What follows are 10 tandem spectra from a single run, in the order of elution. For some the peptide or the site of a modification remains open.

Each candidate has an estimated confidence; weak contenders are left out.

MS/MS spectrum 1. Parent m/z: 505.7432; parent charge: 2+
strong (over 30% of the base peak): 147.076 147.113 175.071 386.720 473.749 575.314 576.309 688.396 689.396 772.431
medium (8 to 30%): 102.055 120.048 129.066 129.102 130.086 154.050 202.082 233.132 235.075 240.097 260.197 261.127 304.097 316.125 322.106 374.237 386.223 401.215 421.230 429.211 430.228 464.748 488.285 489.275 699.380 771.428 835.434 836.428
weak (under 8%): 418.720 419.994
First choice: SSM(+15.99)LSN(+0.98)NIK 0.70; SSM(+15.99)LSNN(+0.98)IK 0.20
The doubt is over which residue is modified.
Ion assignments under the best match:
- 689.396: y6
- 576.309: y5
- 147.076: a2
- 147.113: y1
- 175.071: b2
- 473.749: p-CH4SO^2
- 322.106: b3
- 836.428: y7
- 129.102: y1-H2O
- 233.132: internal M(+15.99)L-CO
- 130.086: y1-NH3
- 374.237: y3
- 489.275: y4
- 260.197: y2
- 304.097: b3-H2O
- 235.075: internal SM(+15.99)
- 261.127: internal M(+15.99)L
- 418.720: y7^2

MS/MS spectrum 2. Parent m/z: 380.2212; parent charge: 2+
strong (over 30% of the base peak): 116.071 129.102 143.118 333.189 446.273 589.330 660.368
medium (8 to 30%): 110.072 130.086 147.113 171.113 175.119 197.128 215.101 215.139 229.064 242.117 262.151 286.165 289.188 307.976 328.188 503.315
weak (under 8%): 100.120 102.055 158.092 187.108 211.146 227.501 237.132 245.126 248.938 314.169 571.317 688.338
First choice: VAE(+14.02)LASR 0.90
Formula: C32H58N10O11
Intensity explained: 64%
Order not fixed by the main ion series: none
Ion assignments:
- 660.368: y6
- 589.330: y5
- 446.273: y4
- 143.118: a2
- 333.189: y3
- 175.119: y1
- 286.165: y5-H2O^2
- 171.113: b2
- 262.151: y2
- 215.101: internal AE(+14.02)
- 328.188: internal AE(+14.02)L
- 187.108: internal AE(+14.02)-CO
- 245.126: y2-NH3
- 314.169: b3
- 571.317: y5-H2O
- 158.092: y1-NH3

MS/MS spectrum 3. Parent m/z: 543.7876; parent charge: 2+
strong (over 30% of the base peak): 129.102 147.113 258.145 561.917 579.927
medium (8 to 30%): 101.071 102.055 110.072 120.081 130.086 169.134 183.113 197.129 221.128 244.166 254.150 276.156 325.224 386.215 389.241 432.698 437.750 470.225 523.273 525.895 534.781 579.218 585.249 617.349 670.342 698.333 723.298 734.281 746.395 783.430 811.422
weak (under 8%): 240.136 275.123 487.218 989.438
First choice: (-18.01)-ETKEDLIEK 0.70
Ion assignments:
- 129.102: y1-H2O
- 147.113: y1
- 258.145: y2-H2O
- 698.333: b6
- 130.086: y1-NH3
- 585.249: b5
- 276.156: y2
- 746.395: y6
- 470.225: b4
- 102.055: imm E
- 617.349: y5
- 811.422: b7
- 783.430: a7
- 534.781: p-H2O^2
- 670.342: a6
- 437.750: y7^2
- 389.241: y3

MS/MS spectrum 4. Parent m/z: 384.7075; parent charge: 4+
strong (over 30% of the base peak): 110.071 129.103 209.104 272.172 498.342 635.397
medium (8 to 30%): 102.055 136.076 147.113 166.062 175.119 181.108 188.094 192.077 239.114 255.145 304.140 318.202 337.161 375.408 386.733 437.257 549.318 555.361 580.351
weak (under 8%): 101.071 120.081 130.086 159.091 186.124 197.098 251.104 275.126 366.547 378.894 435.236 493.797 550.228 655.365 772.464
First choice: AHQ(-17.03)TELTHHLLPR 0.60
Ion assignments:
- 110.071: imm H
- 272.172: y2
- 635.397: y5
- 498.342: y4
- 209.104: b2
- 175.119: y1
- 318.202: y5^2
- 102.055: imm E
- 386.733: y6^2
- 437.257: y7^2
- 549.318: y9-H2O^2
- 255.145: y2-NH3
- 239.114: internal TH
- 181.108: a2
- 655.365: y11-H2O^2
- 493.797: y8^2
- 772.464: y6
- 275.126: internal HH
- 550.228: b5

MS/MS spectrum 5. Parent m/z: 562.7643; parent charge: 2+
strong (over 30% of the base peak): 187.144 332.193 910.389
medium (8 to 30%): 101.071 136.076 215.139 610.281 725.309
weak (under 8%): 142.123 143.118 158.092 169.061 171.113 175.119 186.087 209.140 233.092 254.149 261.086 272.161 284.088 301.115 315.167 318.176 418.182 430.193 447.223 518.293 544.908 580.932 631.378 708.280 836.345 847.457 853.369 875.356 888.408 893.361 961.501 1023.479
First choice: no peptide assigned

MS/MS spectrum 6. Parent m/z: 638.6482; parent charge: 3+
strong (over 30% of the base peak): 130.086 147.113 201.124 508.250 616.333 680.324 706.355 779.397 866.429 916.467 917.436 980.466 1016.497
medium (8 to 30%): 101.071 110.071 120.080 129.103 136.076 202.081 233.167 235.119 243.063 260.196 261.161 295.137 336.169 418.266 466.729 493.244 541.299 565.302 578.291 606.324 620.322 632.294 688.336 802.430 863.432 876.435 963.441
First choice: TPHE(+14.02)IQE(+14.02)ANSVDM(+15.99)SALK 0.35
Ion assignments:
- 680.324: y6
- 130.086: y1-NH3
- 616.333: y6-CH4SO
- 980.466: y9
- 866.429: y8
- 779.397: y7
- 917.436: b8-NH3
- 147.113: y1
- 201.124: y4-NH3^2
- 101.071: imm Q
- 802.430: y8-CH4SO
- 863.432: b7
- 565.302: y5
- 418.266: y4
- 963.441: y9-NH3
- 110.071: imm H
- 129.103: y1-H2O
- 260.196: y2
- 235.119: internal PH
- 336.169: b3
- 202.081: internal NS

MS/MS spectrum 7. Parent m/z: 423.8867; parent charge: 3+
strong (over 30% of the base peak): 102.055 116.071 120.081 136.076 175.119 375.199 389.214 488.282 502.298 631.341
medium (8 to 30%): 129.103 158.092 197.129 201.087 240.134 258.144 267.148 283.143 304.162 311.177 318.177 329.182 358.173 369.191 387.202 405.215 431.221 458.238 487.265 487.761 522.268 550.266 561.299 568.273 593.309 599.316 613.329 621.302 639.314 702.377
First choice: EKFYAE(+14.02)LAER 0.65; EKFYAELAE(+14.02)R 0.20
The doubt is over which residue is modified.
Ion assignments under the best match:
- 375.199: y3
- 120.081: imm F
- 488.282: y4
- 175.119: y1
- 136.076: imm Y
- 102.055: a1
- 631.341: y5
- 550.266: b4-H2O
- 304.162: y2
- 240.134: b2-H2O
- 613.329: y5-H2O
- 387.202: b3-H2O
- 621.302: b5-H2O
- 639.314: b5
- 358.173: y3-NH3
- 258.144: b2
- 405.215: b3
- 158.092: y1-NH3
- 568.273: b4
- 201.087: internal AE
- 702.377: y6

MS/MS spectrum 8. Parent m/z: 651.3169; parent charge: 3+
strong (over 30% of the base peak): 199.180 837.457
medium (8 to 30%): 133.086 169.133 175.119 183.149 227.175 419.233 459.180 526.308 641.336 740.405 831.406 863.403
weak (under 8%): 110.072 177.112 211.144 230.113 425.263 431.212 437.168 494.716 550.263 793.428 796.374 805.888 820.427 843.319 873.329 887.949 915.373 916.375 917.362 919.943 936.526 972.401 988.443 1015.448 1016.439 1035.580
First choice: LLDTDTSM(+15.99)VVPVDTHIR with an aluminium ion in place of three protons (+23.958 Da) (unlocalised) 0.90
Ion assignments:
- 837.457: y7
- 199.180: a2
- 641.336: y5
- 526.308: y4
- 419.233: y7^2
- 740.405: y6
- 227.175: b2
- 175.119: y1
- 820.427: y7-NH3
- 936.526: y8
- 425.263: y3
- 110.072: imm H
- 550.263: internal PVDTH

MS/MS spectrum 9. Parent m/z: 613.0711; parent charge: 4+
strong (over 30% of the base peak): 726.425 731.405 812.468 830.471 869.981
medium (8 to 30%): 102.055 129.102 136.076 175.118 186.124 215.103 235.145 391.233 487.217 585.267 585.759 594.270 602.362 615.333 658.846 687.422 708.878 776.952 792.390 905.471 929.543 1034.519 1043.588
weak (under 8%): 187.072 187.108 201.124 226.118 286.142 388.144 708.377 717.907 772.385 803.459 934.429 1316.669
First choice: VYTK(+57.02)ENLEVSGENVVEADLKR 0.55; (+57.02)-VYTKENLEVSGENVVEADLKR 0.10
The doubt is over which residue is modified.
Ion assignments under the best match:
- 830.471: y7
- 812.468: y7-H2O
- 731.405: y6
- 136.076: imm Y
- 235.145: a2
- 602.362: y5
- 658.846: y12^2
- 792.390: b6
- 175.118: y1
- 102.055: imm E
- 905.471: b7
- 1034.519: b8
- 929.543: y8
- 615.333: y11^2
- 1043.588: y9
- 708.878: y13^2 13C
- 187.108: internal VS
- 708.377: y13^2
- 1316.669: y12
- 388.144: internal SGEN
- 187.072: internal GE

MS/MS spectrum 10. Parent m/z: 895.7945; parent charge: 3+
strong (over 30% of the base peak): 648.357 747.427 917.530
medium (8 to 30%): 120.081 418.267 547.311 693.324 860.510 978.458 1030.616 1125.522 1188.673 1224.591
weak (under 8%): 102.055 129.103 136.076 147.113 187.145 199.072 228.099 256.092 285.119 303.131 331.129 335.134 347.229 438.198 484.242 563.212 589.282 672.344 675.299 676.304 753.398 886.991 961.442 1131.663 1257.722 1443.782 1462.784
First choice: SSAGYNLN(+0.98)GLFVGSEGTLGIVTEATVK 0.90
Formula: C118H189N29O42
Intensity explained: 77%
Order not fixed by the main ion series: S1-G4, Y5-L7, N8-L10, G13-G16, T25-V26
Ion assignments:
- 917.530: y9
- 747.427: y7
- 648.357: y6
- 120.081: imm F
- 1030.616: y10
- 860.510: y8
- 978.458: b10
- 418.267: y4
- 693.324: b7
- 547.311: y5
- 1224.591: b12
- 1125.522: b11
- 347.229: y3
- 563.212: b6-NH3
- 147.113: y1
- 1131.663: y11
- 303.131: b4
- 1443.782: y15-H2O
- 335.134: internal GYN
- 136.076: imm Y
- 228.099: b3-H2O
- 285.119: b4-H2O
- 102.055: imm E
- 129.103: y1-H2O

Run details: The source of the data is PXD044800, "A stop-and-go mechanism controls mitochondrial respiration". The sample was taken from Saccharomyces cerevisiae. Sample conditions: material: mitochondria. Peptides were produced with trypsin as the protease. The mass spectrometer used for acquisition was Orbitrap Exploris 480.